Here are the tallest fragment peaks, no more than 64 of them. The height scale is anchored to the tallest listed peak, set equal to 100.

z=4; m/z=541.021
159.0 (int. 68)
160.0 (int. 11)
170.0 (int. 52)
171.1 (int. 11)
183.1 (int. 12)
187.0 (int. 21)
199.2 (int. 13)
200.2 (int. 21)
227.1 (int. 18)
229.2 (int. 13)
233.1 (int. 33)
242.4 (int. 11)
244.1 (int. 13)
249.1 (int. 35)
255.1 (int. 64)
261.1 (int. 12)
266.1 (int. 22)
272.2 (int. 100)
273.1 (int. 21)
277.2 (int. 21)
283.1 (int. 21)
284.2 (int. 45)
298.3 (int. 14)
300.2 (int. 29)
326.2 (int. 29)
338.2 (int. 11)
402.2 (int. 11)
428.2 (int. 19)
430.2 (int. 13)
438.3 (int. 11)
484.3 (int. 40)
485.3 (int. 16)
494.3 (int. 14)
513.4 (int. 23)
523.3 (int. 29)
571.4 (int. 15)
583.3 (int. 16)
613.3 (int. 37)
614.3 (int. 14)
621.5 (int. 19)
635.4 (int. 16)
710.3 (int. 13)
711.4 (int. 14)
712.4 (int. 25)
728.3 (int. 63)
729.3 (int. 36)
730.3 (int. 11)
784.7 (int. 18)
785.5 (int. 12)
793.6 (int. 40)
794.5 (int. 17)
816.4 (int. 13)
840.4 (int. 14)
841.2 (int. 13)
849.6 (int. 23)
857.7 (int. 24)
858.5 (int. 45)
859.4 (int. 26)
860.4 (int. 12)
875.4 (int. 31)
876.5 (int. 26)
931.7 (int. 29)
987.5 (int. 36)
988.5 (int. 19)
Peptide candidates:
1) WLFETRPIDQFDESIHK [90%]
PTMs: none
Calculated monoisotopic mass: 2160.0640 Da
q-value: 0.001
Source protein: Xin actin-binding repeat-containing protein 2 (XIRP2, A4UGR9)
Protein positions: 844-860
Protein's organism: Homo sapiens
Peak annotations: 284.2 y_2 | 199.2 y_3²⁺ | 484.3 y_4 | 613.3 y_5 | 728.3 y_6 | 875.4 y_7 | 793.6 y_13²⁺ | 931.7 y_15²⁺ | 300.2 b_2 | 266.1 y_2-H2O | 710.3 y_6-H2O | 816.4 b_6-NH3 | 513.4 b_8-H2O²⁺ | 272.2 a_2 | 159.0 imm(W) | 485.3 y_4 iso1 | 614.3 y_5 iso1 | 729.3 y_6 iso1

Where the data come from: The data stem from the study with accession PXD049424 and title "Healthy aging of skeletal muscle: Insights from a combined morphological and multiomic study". Taxonomy: Homo sapiens. Sample conditions: material: skeletal muscle biopsy; clinical group: healthy (no neuromuscular disorder); extract: whole tissue protein lysate, tryptic digest. Peptides were produced with trypsin as the protease. Spectra from Orbitrap Fusion Lumos, fragmentation method HCD. Fragment tolerance: 0.5 m/z.